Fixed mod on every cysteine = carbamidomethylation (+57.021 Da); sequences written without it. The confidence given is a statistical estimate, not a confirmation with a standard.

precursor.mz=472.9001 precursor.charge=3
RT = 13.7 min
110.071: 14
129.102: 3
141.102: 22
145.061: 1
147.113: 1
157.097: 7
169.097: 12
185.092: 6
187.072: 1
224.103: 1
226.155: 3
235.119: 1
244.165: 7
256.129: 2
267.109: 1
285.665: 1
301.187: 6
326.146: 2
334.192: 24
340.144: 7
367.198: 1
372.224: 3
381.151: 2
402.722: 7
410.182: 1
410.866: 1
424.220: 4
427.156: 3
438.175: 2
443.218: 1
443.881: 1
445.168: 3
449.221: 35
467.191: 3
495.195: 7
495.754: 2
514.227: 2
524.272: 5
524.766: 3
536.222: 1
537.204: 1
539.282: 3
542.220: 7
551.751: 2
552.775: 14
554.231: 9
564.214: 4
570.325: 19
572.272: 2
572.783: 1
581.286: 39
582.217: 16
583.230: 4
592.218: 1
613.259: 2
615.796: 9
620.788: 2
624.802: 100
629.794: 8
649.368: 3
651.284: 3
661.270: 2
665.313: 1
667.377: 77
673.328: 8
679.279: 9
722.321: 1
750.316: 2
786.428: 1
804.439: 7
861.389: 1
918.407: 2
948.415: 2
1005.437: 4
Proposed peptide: APSGGGGEHPPTAGPK [almost certain, 99%]
Modifications: none
Error: -0.6 ppm
Matched intensity: 78%
Observed mass: 1415.678 Da
Residues whose order the peaks leave open: G7-E8, P11-T12
Interpreted peaks:
110.07 imm H
129.10 y1-H2O
141.10 a2
145.06 int SG
147.11 y1
157.10 int PS-CO
169.10 b2
185.09 int PS
187.07 int GE
226.16 y2-H2O
235.12 int HP
244.17 y2
256.13 b3
267.11 int EH
285.67 y6^2
301.19 y3
334.19 y7^2
367.20 int PPTA
372.22 y4
381.15 int GGEH
402.72 y8^2
424.22 int PPTAG
449.22 y15^3
495.75 y10^2
552.78 y12^2
570.33 y6
581.29 y13^2
613.26 b8
615.80 y14-H2O^2
624.80 y14^2
649.37 y7-H2O
667.38 y7
673.33 y15^2
722.32 a9
750.32 b9
786.43 y8-H2O
804.44 y8

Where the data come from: Sample details: run type: standard. Fragment ions were generated by HCD. Sample: chemically synthesised peptides.